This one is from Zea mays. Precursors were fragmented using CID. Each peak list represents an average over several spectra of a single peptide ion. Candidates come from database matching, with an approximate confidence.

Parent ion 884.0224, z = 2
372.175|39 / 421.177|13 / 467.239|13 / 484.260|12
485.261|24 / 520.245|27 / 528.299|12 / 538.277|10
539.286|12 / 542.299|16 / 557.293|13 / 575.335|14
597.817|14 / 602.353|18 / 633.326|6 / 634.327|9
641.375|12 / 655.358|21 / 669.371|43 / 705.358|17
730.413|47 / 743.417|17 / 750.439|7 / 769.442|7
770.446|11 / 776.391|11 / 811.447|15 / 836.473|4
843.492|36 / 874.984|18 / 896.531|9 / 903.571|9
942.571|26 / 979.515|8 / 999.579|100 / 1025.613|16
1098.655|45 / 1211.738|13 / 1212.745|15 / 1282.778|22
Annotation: y5 602.35, y6 730.41, y7 843.49, y8 942.57, y9 999.58, y10 1098.66, y11 1211.74, y12 1282.78, b3 372.18, b4 485.26, b6 669.37, b4-H2O 467.24, b5-H2O 538.28, b7-H2O 750.44, a6 641.38, parent-H2O^2 874.98, y11 13C 1212.75
Sequences that fit:
1. EELLALVGVLQSQVLR - high, 99%
Calculated monoisotopic mass: 1766.0302 Da; Matched intensity: 63%; Order taken from the database: E1-L3, S12-R16